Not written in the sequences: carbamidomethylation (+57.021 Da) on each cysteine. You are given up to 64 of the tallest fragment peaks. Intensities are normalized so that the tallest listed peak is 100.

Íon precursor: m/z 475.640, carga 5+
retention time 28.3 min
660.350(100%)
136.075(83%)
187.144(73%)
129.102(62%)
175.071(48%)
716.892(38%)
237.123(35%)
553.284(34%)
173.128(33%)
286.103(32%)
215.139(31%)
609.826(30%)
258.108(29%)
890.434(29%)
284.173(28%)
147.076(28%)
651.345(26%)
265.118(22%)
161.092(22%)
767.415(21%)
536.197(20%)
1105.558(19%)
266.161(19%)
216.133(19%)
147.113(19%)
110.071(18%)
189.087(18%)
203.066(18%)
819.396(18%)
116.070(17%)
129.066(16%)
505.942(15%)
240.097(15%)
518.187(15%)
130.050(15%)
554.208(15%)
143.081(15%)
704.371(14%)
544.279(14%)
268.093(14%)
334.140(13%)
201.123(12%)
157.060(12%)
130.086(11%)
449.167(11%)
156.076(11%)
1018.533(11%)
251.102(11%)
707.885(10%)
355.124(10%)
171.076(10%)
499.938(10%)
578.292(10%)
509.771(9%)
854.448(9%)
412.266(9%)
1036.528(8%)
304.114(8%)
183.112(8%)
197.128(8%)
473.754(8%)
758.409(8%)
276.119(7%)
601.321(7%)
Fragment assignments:
y11++	660.350
Y immonium	136.075
internal-TL-CO	187.144
y1-H2O	129.102
a2	175.071
y12++	716.892
internal-TY-CO	237.123
y9++	553.284
internal-SL-CO	173.128
b3-H2O	286.103
internal-TL	215.139
y10++	609.826
y7	890.434
y2	284.173
y11-H2O++	651.345
internal-TY	265.118
internal-ST-CO	161.092
y13++	767.415
b5-H2O	536.197
y9	1105.558
y2-H2O	266.161
internal-SK	216.133
y1	147.113
H immonium	110.071
internal-ST	189.087
b2	203.066
y6	819.396
b5	554.208
y5	704.371
y9-H2O++	544.279
internal-SL	201.123
y1-NH3	130.086
b4-H2O	449.167
y8	1018.533
internal-YS	251.102
y12-H2O++	707.885
internal-ST-H2O	171.076
y8++	509.771
y15++	854.448
y3	412.266
b3	304.114
internal-SL-H2O	183.112
internal-TL-H2O	197.128
y13-H2O++	758.409
a3	276.119
Matches: {"DSTYSLSSTLTLSKADYEKHK": "near certain, 99%"}
Chemical formula: C103H164N26O38
Monoisotopic mass: 2373.1700 Da
Explained intensity: 80%
Bond coverage: 16 of 20
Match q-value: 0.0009
Measured neutral mass: 2373.164 Da
Order not shown by the fragments: D1-S2, Y4-S5, Y17-E18

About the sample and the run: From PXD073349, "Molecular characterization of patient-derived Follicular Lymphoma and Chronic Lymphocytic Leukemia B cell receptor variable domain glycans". The biological source of the sample is Homo sapiens. Conditions of this sample: material: B cell receptor immunoglobulin (gel band); isotype: IgG. The digest was prepared with trypsin. Spectrometer: Orbitrap Exploris 480.